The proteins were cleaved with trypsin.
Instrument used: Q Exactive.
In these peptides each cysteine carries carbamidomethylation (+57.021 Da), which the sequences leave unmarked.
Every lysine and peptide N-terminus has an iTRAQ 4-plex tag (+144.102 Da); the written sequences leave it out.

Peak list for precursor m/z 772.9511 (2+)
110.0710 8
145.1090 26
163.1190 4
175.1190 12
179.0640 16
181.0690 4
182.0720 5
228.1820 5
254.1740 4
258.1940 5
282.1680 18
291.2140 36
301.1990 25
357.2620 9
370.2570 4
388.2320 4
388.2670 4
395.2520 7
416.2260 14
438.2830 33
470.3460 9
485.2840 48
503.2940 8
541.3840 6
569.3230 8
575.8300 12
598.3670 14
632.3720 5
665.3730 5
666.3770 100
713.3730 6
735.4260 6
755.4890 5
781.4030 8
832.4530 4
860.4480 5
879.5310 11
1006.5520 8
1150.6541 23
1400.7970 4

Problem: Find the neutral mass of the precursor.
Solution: Taking the proton mass 1.00728 off the m/z and then multiplying by 2 gives 1543.888 Da.

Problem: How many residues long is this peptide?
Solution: The peptide has 9 residues.

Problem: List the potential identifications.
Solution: HLPKDPMFK
P(correct): 99%

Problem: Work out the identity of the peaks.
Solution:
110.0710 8 H immonium
145.1090 26 tag ion
163.1190 4 ?
175.1190 12 ?
179.0640 16 ?
181.0690 4 ?
182.0720 5 ?
228.1820 5 ?
254.1740 4 a1
258.1940 5 ?
282.1680 18 b1
291.2140 36 y1
301.1990 25 ?
357.2620 9 ?
370.2570 4 internal PK
388.2320 4 internal KD
388.2670 4 ?
395.2520 7 b2
416.2260 14 ?
438.2830 33 y2
470.3460 9 ?
485.2840 48 internal PKD
503.2940 8 ?
541.3840 6 ?
569.3230 8 y3
575.8300 12 y7 2+
598.3670 14 internal LPKD
632.3720 5 y8 2+
665.3730 5 ?
666.3770 100 y4
713.3730 6 internal PKDPM
735.4260 6 ?
755.4890 5 ?
781.4030 8 y5
832.4530 4 ?
860.4480 5 internal PKDPMF
879.5310 11 b5
1006.5520 8 ?
1150.6541 23 y7
1400.7970 4 ?

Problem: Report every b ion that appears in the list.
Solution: b1, b2 and b5.